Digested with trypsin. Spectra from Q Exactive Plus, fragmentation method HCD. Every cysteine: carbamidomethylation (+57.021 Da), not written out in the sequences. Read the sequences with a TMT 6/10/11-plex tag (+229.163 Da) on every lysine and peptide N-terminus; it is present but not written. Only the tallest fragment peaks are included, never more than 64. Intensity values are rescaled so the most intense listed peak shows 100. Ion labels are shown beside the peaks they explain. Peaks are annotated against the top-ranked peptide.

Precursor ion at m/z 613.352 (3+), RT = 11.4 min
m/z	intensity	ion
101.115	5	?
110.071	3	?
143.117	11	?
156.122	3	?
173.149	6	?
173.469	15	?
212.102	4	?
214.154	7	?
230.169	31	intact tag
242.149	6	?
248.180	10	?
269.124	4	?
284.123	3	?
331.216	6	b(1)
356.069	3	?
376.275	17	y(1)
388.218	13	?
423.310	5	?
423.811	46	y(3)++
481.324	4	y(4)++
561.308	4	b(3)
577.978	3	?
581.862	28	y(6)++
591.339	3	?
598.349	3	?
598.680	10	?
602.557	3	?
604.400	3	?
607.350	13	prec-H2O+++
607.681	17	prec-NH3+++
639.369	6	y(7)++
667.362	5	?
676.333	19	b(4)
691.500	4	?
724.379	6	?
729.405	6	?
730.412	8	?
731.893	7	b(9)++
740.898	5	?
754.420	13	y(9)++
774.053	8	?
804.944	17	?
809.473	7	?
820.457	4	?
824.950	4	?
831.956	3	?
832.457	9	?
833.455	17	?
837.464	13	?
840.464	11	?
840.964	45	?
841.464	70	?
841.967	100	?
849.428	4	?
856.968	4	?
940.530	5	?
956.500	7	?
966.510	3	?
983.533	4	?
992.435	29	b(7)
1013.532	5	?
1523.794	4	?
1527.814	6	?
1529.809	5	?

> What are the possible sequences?
TTEDNSDLKK
How sure: very high

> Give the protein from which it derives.
AAA+ ATPase domain-containing protein (CTHT_0004010, G0RZS4, Chaetomium thermophilum), residues 73 to 82.